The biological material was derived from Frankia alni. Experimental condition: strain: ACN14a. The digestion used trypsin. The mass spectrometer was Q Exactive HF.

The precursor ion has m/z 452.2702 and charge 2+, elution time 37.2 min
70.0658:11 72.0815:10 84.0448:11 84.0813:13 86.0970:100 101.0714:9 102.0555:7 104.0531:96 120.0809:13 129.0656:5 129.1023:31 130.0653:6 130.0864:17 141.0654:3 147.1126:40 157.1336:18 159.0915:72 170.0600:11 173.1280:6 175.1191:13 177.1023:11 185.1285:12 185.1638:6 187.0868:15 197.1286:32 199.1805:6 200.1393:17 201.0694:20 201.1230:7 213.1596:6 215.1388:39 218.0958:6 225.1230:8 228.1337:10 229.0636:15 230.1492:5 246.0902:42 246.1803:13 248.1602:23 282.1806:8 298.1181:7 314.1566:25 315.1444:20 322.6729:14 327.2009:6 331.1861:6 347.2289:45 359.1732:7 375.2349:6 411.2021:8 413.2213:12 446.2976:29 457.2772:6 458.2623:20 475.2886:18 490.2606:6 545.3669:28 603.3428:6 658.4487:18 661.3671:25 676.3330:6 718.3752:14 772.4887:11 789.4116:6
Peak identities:
mz,ion
147.1126,y1
246.1803,y2
347.2289,y3
446.2976,y4
545.3669,y5
658.4487,y6
772.4887,y7
246.0902,b2
359.1732,b3
129.1023,y1-H2O
130.0864,y1-NH3
215.1388,y4-NH3++
229.0636,b2-NH3
218.0958,a2
173.1280,internal VT-CO
185.1638,internal IV-CO
200.1393,internal NI-CO
201.1230,internal VT
213.1596,internal IV
228.1337,internal NI
327.2009,internal NIV
72.0815,imm(V)
84.0813,imm(K-NH3)
86.0970,imm(L/I)
104.0531,imm(M)
Sequence: MNIVVTVK
Certainty: confident
Runners-up: none
PTMs: none
Chemical formula: C40H74N10O11S
Precursor error: -0.1 ppm
Matched intensity: 54%
Bond coverage: 7 of 7
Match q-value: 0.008
Protein match: Electron transfer flavoprotein subunit beta (fixA, Q0RDG6)
Species: Frankia alni
Precursor neutral mass: 902.526 Da